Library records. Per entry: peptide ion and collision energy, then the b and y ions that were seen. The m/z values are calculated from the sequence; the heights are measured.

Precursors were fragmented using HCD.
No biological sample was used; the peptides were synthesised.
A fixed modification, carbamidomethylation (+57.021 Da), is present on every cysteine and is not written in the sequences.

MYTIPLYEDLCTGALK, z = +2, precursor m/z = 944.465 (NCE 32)
1593.819 <2> y14
1492.772 <1> y13
1379.688 <100> y12
1282.635 <7> y11
1169.551 <20> y10
1006.487 <11> y9
877.445 <10> y8
762.418 <13> y7
746.889 <2> y13^2
690.347 <16> y12^2
649.334 <11> y6
585.279 <1> y10^2
509.243 <1> b4
489.303 <6> y5
396.159 <59> b3
388.255 <3> y4
295.111 <42> b2
260.197 <2> y2
147.113 <3> y1

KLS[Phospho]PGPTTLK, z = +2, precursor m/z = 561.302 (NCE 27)
993.502 <12> y9
975.491 <6> b9
880.418 <14> y8
862.407 <9> b8
713.419 <100> y7
616.366 <7> y6
559.345 <9> y5
462.292 <1> y4
409.185 <11> b3
361.245 <5> y3
260.197 <10> y2
242.186 <34> b2
147.113 <24> y1

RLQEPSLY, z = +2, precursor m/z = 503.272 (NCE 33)
824.462 <67> b7
711.378 <100> b6
624.346 <3> b5
527.294 <62> b4
479.250 <5> y4
398.251 <16> b3
356.193 <1> b6^2
295.165 <15> y2
270.192 <4> b2
264.150 <3> b4^2
182.081 <81> y1

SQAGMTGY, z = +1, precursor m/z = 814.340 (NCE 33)
633.266 <4> b7
599.249 <14> y6
576.245 <7> b6
528.212 <4> y5
475.197 <21> b5
471.191 <10> y4
344.156 <68> b4
340.150 <66> y3
287.135 <39> b3
239.103 <19> y2
216.098 <100> b2
182.081 <34> y1

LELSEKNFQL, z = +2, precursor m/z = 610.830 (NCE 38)
978.525 <4> y8
961.499 <5> b8
865.441 <7> y7
814.430 <6> b7
778.409 <2> y6
649.367 <8> y5
572.293 <17> b5
554.288 <7> y9^2
407.229 <4> y3
356.218 <4> b3
260.160 <5> y2
243.134 <100> b2
132.102 <10> y1

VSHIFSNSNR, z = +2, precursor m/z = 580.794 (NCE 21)
974.480 <3> y8
837.421 <27> y7
724.337 <65> y6
671.351 <3> b6
584.319 <13> b5
577.269 <22> y5
531.260 <29> y9^2
490.237 <5> y4
487.744 <100> y8^2
437.251 <39> b4
376.194 <2> y3
324.167 <35> b3
187.108 <1> b2
175.119 <1> y1

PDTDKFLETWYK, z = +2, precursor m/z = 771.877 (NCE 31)
1114.593 <46> y8
1047.499 <20> b9
986.498 <86> y7
946.452 <19> b8
839.430 <79> y6
726.346 <27> y5
723.351 <27> y11^2
704.325 <21> b6
665.838 <46> y10^2
597.303 <64> y4
557.257 <20> b5
496.255 <54> y3
429.162 <81> b4
314.135 <19> b3
310.176 <100> y2
213.087 <69> b2
147.113 <99> y1

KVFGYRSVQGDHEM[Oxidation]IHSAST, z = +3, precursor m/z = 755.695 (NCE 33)
1237.632 <33> b11
1068.992 <30> y19^2
1065.584 <11> b9
1028.447 <19> y9
1019.458 <63> y18^2
950.960 <44> b16^2
945.924 <19> y17^2
891.388 <11> y8
882.430 <56> b15^2
825.888 <100> b14^2
762.345 <22> y7
752.371 <63> b13^2
751.425 <11> b6
687.849 <30> b12^2
619.320 <59> b11^2
615.310 <7> y6
514.727 <15> y9^2
502.226 <63> y5
375.239 <11> b3
365.167 <15> y4
228.171 <44> b2
207.098 <52> y2
120.066 <22> y1

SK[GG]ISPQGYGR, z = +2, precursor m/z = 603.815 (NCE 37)
877.453 <100> y8
764.369 <98> y7
677.337 <64> y6
580.284 <4> y5
530.293 <3> b4
452.225 <10> y4
443.261 <17> b3
395.204 <2> y3
330.177 <17> b2
232.140 <6> y2
175.119 <5> y1

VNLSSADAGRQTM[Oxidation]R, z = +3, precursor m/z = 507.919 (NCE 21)
711.841 <37> y13^2
654.820 <100> y12^2
598.278 <83> y11^2
554.762 <46> y10^2
511.246 <8> y9^2
475.727 <3> y8^2
418.214 <5> y7^2
414.235 <2> b4
327.203 <9> b3
214.119 <35> b2

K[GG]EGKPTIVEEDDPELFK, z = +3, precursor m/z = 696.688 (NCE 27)
1531.753 <2> y13
1455.696 <2> b12
1434.700 <1> y12
1333.652 <2> y11
1220.568 <29> y10
1121.500 <73> y9
1096.600 <6> b9
992.457 <54> y8
971.476 <3> b16^2
967.557 <20> b8
923.459 <6> y16^2
897.941 <5> b15^2
868.489 <46> b7
863.415 <39> y7
858.938 <15> y15^2
841.399 <9> b14^2
776.878 <2> b13^2
766.380 <8> y13^2
755.405 <14> b6
748.388 <20> y6
728.352 <24> b12^2
670.838 <9> b11^2
654.357 <2> b5
633.361 <100> y5
613.325 <13> b10^2
610.788 <6> y10^2
561.253 <3> y9^2
557.304 <13> b4
548.803 <23> b9^2
536.308 <3> y4
496.732 <1> y8^2
484.282 <30> b8^2
434.748 <28> b7^2
429.209 <3> b3
407.265 <12> y3
378.206 <5> b6^2
372.188 <19> b2
317.184 <4> y5^2
294.181 <24> y2
147.113 <10> y1

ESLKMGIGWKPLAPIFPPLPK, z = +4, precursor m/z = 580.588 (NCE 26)
1189.734 <2> y11
1002.508 <10> b9
908.560 <6> y8
884.995 <9> b16^2
811.460 <50> b15^2
759.407 <7> b7
754.918 <3> b14^2
706.392 <64> b13^2
698.424 <56> y6
670.873 <2> b12^2
589.301 <3> b5
551.355 <100> y5
503.615 <10> b14^3
454.784 <32> y8^2
454.302 <21> y4
349.715 <16> y6^2
276.181 <41> y5^2
244.166 <12> y2
217.082 <4> b2
147.113 <3> y1

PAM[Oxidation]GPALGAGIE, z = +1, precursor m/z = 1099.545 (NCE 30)
952.492 <26> b11
839.408 <17> b10
784.420 <42> y9
782.387 <40> b9
727.398 <39> y8
711.349 <34> b8
654.328 <100> b7
541.244 <55> b6
373.154 <50> b4
316.133 <49> b3
169.097 <18> b2

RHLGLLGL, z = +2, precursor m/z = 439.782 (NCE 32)
747.462 <26> b7
690.441 <37> b6
577.357 <100> b5
464.273 <36> b4
407.251 <7> b3
374.235 <10> b7^2
345.724 <4> b6^2
302.207 <7> y3
294.167 <7> b2
289.182 <15> b5^2
232.640 <14> b4^2
189.123 <36> y2
132.102 <26> y1